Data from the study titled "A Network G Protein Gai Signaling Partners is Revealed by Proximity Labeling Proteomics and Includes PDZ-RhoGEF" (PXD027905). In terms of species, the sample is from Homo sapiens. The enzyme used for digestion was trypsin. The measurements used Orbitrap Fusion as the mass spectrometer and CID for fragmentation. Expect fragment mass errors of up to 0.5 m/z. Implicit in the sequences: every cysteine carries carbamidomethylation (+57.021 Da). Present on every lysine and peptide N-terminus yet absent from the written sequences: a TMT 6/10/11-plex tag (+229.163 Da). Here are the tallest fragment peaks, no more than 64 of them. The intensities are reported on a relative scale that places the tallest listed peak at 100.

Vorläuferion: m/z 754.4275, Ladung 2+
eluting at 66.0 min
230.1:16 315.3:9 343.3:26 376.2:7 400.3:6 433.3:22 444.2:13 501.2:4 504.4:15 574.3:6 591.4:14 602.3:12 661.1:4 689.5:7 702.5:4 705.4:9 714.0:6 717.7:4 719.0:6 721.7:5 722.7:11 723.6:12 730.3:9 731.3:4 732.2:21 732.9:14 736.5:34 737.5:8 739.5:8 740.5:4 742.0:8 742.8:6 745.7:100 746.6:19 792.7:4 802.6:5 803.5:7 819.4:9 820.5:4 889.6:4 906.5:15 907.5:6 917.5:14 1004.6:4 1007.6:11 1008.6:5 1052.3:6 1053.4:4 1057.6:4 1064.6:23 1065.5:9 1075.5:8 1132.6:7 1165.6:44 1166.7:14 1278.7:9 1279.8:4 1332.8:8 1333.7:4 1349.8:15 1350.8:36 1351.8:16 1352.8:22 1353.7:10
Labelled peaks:
* 376.2 = y1 +K
* 433.3 = y2 +G
* 504.4 = y3 +A
* 591.4 = y4 +S
* 705.4 = y5 +N
* 819.4 = y6 +N
* 906.5 = y7 +S
* 1007.6 = y8 +T
* 1064.6 = y9 +G
* 1165.6 = y10 +T
* 343.3 = b1 +L
* 444.2 = b2 +T
* 501.2 = b3 +G
* 602.3 = b4 +T
* 689.5 = b5 +S
* 803.5 = b6 +N
* 917.5 = b7 +N
* 1004.6 = b8 +S
* 1075.5 = b9 +A
* 1132.6 = b10 +G
* 802.6 = y6-17
* 1057.6 = b9-18
* 315.3 = a1
* 745.7 = p-18^2
* 820.5 = y6 13C
* 907.5 = y7 13C
* 1008.6 = y8 13C
* 1065.5 = y9 13C
* 1166.7 = y10 13C
Ranking:
1. LTGTSNNSAGK (0.99)
PTMs: only the fixed ones; Formula: C57[13C]8H112N16[15N]2O22; Monoisotopic mass: 1506.8408 Da; Precursor error: -0.2 ppm; Cleavages seen: 10 of 10; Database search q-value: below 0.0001; Protein's organism: Homo sapiens